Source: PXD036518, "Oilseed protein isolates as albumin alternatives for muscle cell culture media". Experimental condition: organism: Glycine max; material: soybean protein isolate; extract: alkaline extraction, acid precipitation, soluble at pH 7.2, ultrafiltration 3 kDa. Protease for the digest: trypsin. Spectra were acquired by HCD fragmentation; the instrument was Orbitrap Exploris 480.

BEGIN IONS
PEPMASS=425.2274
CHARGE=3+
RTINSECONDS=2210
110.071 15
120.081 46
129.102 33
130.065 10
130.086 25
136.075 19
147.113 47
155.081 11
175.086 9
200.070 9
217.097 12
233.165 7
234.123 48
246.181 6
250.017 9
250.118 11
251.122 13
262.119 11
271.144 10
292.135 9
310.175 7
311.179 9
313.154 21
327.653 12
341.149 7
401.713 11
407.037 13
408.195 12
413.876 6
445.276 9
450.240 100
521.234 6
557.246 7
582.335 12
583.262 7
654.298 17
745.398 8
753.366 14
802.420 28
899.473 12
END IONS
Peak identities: 147.113 y1, 246.181 y2, 445.276 y4, 582.335 y5, 745.398 y6, 802.420 y7, 401.713 y7++, 899.473 y8, 450.240 y8++, 262.119 b2, 129.102 y1-H2O, 130.086 y1-NH3, 234.123 a2, 155.081 internal PG, 583.262 internal PGYHQ, 654.298 internal PGYHQA, 110.071 immonium H, 120.081 immonium F, 136.075 immonium Y
Putative peptide: NFLPGYHQAVK, 0.99
PTMs: none; Formula: C60H88N16O15; Calculated mass: 1272.6615 Da; Precursor mass error: -0.9 ppm; Intensity explained: 69%; Bond coverage: 8 of 10; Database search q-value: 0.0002; Organism: Glycine max; Precursor neutral mass: 1272.660 Da